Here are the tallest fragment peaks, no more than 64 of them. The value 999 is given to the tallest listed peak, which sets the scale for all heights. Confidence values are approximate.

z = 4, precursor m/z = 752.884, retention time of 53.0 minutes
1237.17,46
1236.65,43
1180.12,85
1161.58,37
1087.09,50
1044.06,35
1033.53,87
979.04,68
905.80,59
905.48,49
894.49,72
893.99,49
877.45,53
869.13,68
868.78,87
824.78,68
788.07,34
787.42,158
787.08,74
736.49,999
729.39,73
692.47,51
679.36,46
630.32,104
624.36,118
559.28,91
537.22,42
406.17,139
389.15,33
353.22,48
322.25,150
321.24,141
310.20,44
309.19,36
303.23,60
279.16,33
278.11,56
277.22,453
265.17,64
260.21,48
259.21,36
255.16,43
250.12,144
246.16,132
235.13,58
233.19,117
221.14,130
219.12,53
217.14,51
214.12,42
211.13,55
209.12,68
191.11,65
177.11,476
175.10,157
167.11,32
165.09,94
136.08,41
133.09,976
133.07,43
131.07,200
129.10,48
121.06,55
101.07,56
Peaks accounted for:
246.16	y2 +AR
559.28	y5 +PTD
630.32	y6 +A
729.39	y7 +V
893.99	y16 2+
979.04	y18 2+ +GI
1087.09	y20 2+ +SE
1180.12	y22 2+ +GE
787.08	y22 3+
1236.65	y23 2+ +I
824.78	y23 3+
278.11	b2 +NY
406.17	b3 +Q
537.22	b4 +M
389.15	b3-NH3
250.12	a2
101.07	imm. Q
136.08	imm. Y
787.42	y22 3+ isotope
894.49	y16 2+ isotope
Interpretation: NYQMIGESEGISLIKDMIEKVAPTDAR (probable)
Modifications: none
Formula: C129H214N34O44S2
Calculated mass: 3007.4995 Da
Matched intensity: 22%
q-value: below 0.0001
Source protein: Putative two component, sigma54 specific, transcriptional regulator (Celly_0328, F0RHQ4)
Protein positions: 138-164
Neutral mass: 3007.507 Da

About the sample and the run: The study covers Cellulophaga lytica and Pseudosulfitobacter pseudonitzschiae. The study examines how coculture on agar affects the proteomes of the marine bacteria Pseudosulfitobacter pseudonitzschiae SW and Cellulophaga lytica PlyA2, which interact through microbial hitchhiking. Monocultures of each strain and cocultures were grown on rich marine agar, with four biological replicate plates per condition, and analysed by label-free shotgun proteomics. Sample conditions: material: cells from agar colonies; medium: RMAR agar (1.2% agar). Proteolysis: trypsin. Data were collected with HCD fragmentation on Orbitrap Exploris 480.